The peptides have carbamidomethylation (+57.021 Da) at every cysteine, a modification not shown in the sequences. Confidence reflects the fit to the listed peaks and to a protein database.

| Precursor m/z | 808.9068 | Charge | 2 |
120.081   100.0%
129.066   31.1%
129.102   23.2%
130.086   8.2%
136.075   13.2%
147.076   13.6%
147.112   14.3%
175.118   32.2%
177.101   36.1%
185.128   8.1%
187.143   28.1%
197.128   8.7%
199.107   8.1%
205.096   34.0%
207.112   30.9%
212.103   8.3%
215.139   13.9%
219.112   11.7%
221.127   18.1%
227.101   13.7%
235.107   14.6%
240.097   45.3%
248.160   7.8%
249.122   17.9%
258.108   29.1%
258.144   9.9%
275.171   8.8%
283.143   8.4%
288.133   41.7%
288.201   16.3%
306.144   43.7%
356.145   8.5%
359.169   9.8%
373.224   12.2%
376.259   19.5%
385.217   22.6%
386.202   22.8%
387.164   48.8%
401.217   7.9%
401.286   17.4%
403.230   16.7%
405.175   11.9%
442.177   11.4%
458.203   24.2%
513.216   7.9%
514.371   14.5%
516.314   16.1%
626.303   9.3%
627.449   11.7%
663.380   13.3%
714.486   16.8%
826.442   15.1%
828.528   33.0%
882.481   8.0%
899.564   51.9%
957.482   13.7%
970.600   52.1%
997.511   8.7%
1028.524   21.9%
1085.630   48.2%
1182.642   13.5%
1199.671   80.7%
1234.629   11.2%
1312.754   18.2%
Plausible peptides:
1) EQFALAMYFIQQK - 0.99
Mods: none | Formula: C76H113N17O20S | Backbone bonds with an ion: 10 of 12 | From protein: Epidermal growth factor receptor substrate 15-like 1 (Eps15l1, Q60902) | Organism: Mus musculus | Precursor neutral mass: 1615.799 Da
Fragment annotation:
120.08 → imm. F
129.10 → y1-H2O
130.09 → y1-NH3
136.08 → imm. Y
147.11 → y1
240.10 → b2-H2O
258.11 → b2
258.14 → y2-NH3
275.17 → y2
385.22 → y3-H2O
386.20 → y3-NH3
387.16 → b3-H2O
403.23 → y3
405.18 → b3
442.18 → internal MYF
458.20 → b4-H2O
513.22 → internal AMYF
516.31 → y4
663.38 → y5
826.44 → y6
957.48 → y7
1028.52 → y8

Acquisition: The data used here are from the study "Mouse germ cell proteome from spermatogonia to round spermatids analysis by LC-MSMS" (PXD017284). Taxonomy: Mus musculus. Sample details: material: male germ cells; fraction: fraction 5. Digestion: trypsin. Setup: Q Exactive HF, HCD.